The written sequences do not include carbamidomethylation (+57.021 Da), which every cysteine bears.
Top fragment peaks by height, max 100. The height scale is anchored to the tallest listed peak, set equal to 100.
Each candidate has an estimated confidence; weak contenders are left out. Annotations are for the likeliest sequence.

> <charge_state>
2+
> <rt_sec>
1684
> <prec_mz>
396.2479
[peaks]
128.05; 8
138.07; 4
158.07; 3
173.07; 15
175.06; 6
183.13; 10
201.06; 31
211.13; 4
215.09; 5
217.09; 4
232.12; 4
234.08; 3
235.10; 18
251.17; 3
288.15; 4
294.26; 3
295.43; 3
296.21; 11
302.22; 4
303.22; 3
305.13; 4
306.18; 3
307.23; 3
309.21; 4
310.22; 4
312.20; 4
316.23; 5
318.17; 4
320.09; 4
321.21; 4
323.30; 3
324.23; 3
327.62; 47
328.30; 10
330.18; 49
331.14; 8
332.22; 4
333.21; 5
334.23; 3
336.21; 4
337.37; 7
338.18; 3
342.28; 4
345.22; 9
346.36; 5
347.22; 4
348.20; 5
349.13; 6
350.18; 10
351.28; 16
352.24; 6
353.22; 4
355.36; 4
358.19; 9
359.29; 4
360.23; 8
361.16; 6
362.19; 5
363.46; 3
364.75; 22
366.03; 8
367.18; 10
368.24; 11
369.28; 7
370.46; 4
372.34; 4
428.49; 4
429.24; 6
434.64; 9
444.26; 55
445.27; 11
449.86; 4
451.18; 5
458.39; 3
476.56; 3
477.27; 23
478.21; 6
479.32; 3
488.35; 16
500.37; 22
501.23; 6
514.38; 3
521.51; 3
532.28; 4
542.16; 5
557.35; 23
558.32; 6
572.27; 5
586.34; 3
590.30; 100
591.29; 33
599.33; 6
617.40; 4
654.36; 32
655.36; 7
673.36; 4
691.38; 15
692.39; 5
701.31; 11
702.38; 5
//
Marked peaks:
ion	m/z
y1	175.06
y2	232.12
y3	345.22
y4	444.26
y5	557.35
y6	654.36
y6^2	327.62
b2	235.10
b3	348.20
b6	617.40
b2-H2O	217.09
b3-H2O	330.18
b4-H2O	429.24
b6-H2O	599.33
y4 13C	445.27
y5 13C	558.32
y6 13C	655.36
Match: HPIVIGR
Conf.: confident
Mods: none; Molecular formula: C36H62N12O8; Precursor mass error: -0.1 ppm; Explained intensity: 30%; Backbone bonds with an ion: 6 of 6; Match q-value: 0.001; Residues the ladder does not order: none

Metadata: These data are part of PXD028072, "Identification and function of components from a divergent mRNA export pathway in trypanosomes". Organism of origin: Trypanosoma cruzi Dm28c. Recorded for this sample: strain: Dm28c; genotype: wild type. Digestion of the proteins employed trypsin. MS/MS acquired on LTQ Orbitrap XL ETD. Low-resolution MS/MS; allow 0.5 m/z on fragment masses.